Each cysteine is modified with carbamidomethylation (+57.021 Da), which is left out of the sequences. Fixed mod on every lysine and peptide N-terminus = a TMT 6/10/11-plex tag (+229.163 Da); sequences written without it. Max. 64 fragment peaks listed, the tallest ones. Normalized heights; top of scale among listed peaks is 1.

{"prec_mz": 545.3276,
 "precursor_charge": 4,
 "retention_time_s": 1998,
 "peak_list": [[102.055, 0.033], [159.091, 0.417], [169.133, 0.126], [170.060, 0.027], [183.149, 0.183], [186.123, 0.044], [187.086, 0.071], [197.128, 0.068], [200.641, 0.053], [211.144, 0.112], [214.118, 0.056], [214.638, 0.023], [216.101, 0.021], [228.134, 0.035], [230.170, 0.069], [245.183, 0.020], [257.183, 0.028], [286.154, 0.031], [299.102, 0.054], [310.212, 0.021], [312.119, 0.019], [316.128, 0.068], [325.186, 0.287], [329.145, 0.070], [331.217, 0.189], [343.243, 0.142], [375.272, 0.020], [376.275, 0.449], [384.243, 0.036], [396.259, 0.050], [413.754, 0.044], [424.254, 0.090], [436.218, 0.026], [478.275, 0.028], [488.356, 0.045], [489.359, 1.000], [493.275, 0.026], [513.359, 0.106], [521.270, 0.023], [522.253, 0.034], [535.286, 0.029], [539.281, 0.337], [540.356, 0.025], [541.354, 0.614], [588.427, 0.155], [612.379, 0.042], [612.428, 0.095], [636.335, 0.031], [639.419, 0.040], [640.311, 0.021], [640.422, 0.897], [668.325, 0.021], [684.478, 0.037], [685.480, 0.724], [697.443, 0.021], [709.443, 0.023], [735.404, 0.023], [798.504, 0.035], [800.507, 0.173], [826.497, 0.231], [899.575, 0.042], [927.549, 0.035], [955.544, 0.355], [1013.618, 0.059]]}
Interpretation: TPIVWEPINVDPVLK
Probability correct: 99%
Precursor error: -2.4 ppm | Intensity explained: 90% | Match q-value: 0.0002 | Protein: Isocitrate dehydrogenase [NAD] subunit 2, mitochondrial (CTHT_0033640, G0S5U4) | Taxon: Chaetomium thermophilum | Measured neutral mass: 2177.281 Da | Residues whose order the peaks leave open: P2-I3, P7-I8
Fragment annotation:
376.28 y1
489.36 y2
245.18 y2++
588.43 y3
685.48 y4
343.24 y4++
800.51 y5
899.58 y6
1013.62 y7
612.38 y9++
331.22 b1
541.35 b3
640.42 b4
826.50 b5
955.54 b6
513.36 a3
612.43 a4
798.50 a5
927.55 a6
169.13 int PV-CO
183.15 int PI-CO
186.12 int NV-CO
197.13 int PV
211.14 int PI
214.12 int NV
228.13 int IN
286.15 int VW
310.21 int PIV
316.13 int WE
325.19 int PIN
329.15 int NVD
424.25 int PINV
539.28 int PINVD
636.34 int PINVDP
102.06 imm(E)
159.09 imm(W)
230.17 intact tag

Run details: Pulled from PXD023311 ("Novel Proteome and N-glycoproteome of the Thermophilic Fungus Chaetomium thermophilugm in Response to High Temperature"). Sample origin: Thermochaetoides thermophila. Sample details: strain: CGMCC 3.17990; material: mycelium; medium: CCM medium; time: 3 days growth; temperature: 30, 50 and 55 °C mixed in one TMT set; fraction: 10. Digested with trypsin. MS instrument: Q Exactive Plus | fragmentation: HCD.